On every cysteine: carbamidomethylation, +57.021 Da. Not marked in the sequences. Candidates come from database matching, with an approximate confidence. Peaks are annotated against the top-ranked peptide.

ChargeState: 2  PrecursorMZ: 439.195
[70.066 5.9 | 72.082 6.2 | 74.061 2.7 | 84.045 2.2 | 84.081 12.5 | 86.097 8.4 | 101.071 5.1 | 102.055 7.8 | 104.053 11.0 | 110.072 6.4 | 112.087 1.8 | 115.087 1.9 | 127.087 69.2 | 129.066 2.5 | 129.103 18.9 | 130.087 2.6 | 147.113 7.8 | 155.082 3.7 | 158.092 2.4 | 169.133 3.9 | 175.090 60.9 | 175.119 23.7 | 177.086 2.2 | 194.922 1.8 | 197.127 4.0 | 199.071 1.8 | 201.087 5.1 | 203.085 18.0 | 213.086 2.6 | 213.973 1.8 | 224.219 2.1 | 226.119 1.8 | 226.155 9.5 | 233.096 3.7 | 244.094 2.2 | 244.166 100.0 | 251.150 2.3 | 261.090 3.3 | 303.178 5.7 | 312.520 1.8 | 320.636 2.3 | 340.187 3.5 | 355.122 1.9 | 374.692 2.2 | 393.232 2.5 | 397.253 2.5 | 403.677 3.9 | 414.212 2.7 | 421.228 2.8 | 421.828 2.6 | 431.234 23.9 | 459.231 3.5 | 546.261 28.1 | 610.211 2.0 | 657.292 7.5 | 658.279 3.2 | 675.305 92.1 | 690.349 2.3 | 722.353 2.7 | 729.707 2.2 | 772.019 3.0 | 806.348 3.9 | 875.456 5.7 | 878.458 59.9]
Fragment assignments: y1 175.119, y2 303.178, y3 431.234, y4 546.261, y5 675.305, y6 806.348, y6^2+ 403.677, b2 203.085, y1-NH3 158.092, y3-NH3 414.212, y5-H2O 657.292, y5-NH3 658.279, a2 175.090, int(ME-CO) 233.096, int(DQ) 244.094, int(ME) 261.090, imm. E-H2O 84.045, imm. Q 101.071, imm. E 102.055, imm. M 104.053, imm. R-NH3 112.087
Possible sequences:
1) AMEDQQR - 99%
Monoisotopic mass: 876.3760 Da | Explained intensity: 44% | Bonds covered: 6 of 6 | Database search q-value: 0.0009

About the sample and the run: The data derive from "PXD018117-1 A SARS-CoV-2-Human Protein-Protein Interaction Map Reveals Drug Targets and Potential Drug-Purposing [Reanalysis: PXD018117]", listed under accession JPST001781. Digest: trypsin. Instrument of acquisition: Q Exactive Plus.